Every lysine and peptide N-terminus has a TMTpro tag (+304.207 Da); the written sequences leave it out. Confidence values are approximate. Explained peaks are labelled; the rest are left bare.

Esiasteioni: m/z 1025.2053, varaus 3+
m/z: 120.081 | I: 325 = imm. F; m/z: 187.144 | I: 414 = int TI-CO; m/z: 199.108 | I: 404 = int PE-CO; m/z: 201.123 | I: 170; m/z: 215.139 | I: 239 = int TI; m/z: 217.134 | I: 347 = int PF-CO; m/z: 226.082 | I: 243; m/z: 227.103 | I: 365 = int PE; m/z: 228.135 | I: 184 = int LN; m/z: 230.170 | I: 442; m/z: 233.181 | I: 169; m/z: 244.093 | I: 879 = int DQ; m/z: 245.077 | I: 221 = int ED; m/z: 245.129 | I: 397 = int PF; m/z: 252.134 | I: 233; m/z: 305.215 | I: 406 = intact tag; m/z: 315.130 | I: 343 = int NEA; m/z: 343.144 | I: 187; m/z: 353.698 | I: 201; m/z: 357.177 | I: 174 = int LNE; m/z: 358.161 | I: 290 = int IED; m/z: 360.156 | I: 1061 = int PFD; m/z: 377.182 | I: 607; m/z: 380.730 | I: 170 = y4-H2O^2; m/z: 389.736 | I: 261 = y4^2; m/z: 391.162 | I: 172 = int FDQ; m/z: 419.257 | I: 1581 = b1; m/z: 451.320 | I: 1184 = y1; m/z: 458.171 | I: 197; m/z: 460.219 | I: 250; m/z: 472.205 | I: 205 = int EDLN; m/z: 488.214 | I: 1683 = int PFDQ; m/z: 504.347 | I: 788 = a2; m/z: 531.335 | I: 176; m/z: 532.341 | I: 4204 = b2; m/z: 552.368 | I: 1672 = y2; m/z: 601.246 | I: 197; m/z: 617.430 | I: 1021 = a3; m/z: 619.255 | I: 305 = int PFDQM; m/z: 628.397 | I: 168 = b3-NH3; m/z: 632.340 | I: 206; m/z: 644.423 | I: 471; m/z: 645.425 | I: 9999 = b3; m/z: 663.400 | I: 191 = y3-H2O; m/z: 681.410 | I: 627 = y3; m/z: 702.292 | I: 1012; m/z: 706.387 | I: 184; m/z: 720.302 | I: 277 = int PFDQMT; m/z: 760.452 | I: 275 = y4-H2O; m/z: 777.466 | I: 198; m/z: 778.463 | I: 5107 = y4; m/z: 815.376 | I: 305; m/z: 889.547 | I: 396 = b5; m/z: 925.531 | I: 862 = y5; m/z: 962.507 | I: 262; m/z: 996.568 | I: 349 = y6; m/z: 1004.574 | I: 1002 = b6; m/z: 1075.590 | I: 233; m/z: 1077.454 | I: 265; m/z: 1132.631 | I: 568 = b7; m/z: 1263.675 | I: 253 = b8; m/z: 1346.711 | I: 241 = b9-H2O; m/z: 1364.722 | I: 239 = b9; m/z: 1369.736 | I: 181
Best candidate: NLIPFDQMTIEDLNEAFPETK (confidence 0.99)
Modifications: only the fixed ones; Molecular formula: C126[13C]14H219N27[15N]4O43S; Precursor mass error: -1.1 ppm; Intensity explained: 86%; Bonds covered: 14 of 20; From protein: ATP synthase peripheral stalk subunit d, mitochondrial (ATP5PD, O75947); Position in protein: 124-144

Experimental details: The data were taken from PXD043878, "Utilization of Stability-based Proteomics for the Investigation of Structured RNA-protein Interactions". Species: Homo sapiens. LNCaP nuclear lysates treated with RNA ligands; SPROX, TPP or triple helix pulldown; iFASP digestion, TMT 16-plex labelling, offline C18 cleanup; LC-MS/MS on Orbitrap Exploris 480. Recorded for this sample: strain: LNCaP; material: nuclear lysate. The peptides result from digestion with trypsin. The spectra come from Orbitrap Exploris 480, and fragmentation was by HCD.